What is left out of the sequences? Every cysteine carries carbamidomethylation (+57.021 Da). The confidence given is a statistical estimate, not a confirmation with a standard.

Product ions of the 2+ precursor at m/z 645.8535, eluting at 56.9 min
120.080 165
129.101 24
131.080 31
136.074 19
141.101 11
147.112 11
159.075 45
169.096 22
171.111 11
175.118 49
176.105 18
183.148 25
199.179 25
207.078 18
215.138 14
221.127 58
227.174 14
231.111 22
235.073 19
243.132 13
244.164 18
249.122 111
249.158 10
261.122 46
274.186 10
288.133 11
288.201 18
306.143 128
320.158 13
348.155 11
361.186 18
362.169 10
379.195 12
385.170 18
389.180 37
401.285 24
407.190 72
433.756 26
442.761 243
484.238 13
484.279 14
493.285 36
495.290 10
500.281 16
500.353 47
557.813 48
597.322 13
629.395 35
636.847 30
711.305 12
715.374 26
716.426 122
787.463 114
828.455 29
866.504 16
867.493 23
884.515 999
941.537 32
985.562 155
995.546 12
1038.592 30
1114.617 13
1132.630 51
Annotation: {"175.118": "y1", "288.201": "y2", "401.285": "y3", "500.353": "y4", "629.395": "y5", "716.426": "y6", "787.463": "y7", "884.515": "y8", "442.761": "y8(2+)", "985.562": "y9", "493.285": "y9(2+)", "1132.630": "y10", "159.075": "b2", "306.143": "b3", "407.190": "b4", "866.504": "y8-18", "867.493": "y8-17", "433.756": "y8-18(2+)", "484.279": "y9-18(2+)", "1114.617": "y10-18", "557.813": "y10-18(2+)", "288.133": "b3-18", "389.180": "b4-18", "131.080": "a2", "379.195": "a4", "636.847": "precursor-18(2+)", "141.101": "internal-PA-28", "169.096": "internal-PA", "199.179": "internal-LL-28", "221.127": "internal-FT-28", "227.174": "internal-LL", "231.111": "internal-FT-18", "249.122": "internal-FT", "320.158": "internal-AFT", "385.170": "internal-PASE", "484.238": "internal-PASEV", "597.322": "internal-PASEVL", "120.080": "F immonium"}
Peptide: SAFTPASEVLLR
Est. probability: 0.99
Elemental formula: C58H95N15O18
Backbone bonds with an ion: 10 of 11
Neutral mass: 1289.692 Da

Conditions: The sample was digested using trypsin. Acquisition: HCD on Orbitrap Fusion Lumos.